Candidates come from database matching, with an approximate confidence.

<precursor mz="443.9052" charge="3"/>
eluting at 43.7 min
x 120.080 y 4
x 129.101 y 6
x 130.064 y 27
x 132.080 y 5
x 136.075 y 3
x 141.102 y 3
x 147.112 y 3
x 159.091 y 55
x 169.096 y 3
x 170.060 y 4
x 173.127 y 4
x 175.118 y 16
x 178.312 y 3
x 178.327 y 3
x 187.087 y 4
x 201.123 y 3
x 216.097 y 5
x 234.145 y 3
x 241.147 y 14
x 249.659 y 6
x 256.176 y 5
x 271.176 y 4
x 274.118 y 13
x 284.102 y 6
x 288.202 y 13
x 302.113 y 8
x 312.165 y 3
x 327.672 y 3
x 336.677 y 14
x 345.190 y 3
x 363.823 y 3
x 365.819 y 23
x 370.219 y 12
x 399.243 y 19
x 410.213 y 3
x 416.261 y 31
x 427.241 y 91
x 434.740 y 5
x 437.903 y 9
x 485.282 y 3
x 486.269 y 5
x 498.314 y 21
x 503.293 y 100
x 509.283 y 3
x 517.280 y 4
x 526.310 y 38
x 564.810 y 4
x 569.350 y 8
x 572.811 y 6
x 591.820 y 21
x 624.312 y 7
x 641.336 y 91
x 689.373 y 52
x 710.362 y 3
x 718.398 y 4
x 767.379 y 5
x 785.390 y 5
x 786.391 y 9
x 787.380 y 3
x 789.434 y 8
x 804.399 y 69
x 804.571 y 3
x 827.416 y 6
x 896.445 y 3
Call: RVNGVDWSQIR
Confidence: 99%
Modifications: none
Mass error: -0.9 ppm
Cleavages seen: 9 of 10
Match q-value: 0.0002
Measured neutral mass: 1328.694 Da
Ion assignments: 503.293 [y4], 427.241 [b4], 641.336 [b6], 804.399 [y6], 159.091 [Imm-W], 689.373 [y5], 526.310 [b5], 416.261 [y3], 498.314 [a5], 399.243 [a4], 175.118 [y1], 336.677 [y5-NH3++], 274.118 [internal WS], 288.202 [y2], 370.219 [b3], 437.903 [prec-H2O+++], 786.391 [y6-H2O], 302.113 [internal DW], 624.312 [b6-NH3], 827.416 [b7], 216.097 [internal SQ], 486.269 [y4-NH3], 256.176 [b2], 271.176 [y2-NH3], 120.080 [b2-NH3++], 485.282 [y4-H2O], 509.283 [b5-NH3], 410.213 [b4-NH3], 345.190 [y5++], 312.165 [b6-H2O++], 896.445 [b8-H2O]

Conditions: The study covers Yarrowia lipolytica and Rhodotorula toruloides. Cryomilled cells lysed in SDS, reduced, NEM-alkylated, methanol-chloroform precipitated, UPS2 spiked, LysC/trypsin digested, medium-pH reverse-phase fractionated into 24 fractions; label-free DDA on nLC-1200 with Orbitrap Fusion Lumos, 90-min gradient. The digestion used trypsin. For these spectra the fragmentation method was HCD.